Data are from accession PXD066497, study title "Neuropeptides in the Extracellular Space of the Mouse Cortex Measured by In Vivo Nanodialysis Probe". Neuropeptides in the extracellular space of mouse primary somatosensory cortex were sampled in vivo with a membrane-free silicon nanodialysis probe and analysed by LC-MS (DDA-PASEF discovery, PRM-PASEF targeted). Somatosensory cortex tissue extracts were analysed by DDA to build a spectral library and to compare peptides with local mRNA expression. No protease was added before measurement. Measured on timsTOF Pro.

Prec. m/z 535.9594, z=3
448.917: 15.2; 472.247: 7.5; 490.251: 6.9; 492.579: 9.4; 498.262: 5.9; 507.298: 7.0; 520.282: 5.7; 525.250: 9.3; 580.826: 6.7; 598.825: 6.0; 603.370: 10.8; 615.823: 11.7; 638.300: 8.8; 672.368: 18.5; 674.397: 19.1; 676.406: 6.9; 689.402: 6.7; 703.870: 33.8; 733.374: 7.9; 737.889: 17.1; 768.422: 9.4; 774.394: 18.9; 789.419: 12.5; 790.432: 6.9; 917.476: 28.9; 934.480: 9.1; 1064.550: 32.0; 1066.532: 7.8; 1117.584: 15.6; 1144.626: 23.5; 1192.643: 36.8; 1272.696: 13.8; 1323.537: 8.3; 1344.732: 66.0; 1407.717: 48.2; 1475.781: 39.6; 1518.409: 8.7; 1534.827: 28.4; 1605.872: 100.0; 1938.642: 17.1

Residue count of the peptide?
It has 15 residues.

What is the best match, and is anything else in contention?
AKDVKFGADARALML, 99%

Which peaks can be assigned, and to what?
precursor at 1605.87 | y11 at 1192.64 | y13^2 at 703.87 | y10 at 1064.55 | y9 at 917.48 | y14 at 1534.83 | y6 at 674.40 | b13^2 at 672.37 | b14^2 at 737.89 | y7 at 789.42 | b12^2 at 615.82 | y5 at 603.37 | b6 at 689.40

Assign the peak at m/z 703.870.
m/z 703.870 is assigned as y13^2, that is, the last 13 residues (DVKFGADARALML), charge 2+.

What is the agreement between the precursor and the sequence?
Calculated m/z 535.9642 implies an error of -9.0 ppm.

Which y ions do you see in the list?
y5, y6, y7, y9, y10, y11, y13 and y14.

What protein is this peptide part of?
60 kDa heat shock protein, mitochondrial (Hspd1, P63038), residues 27 to 41.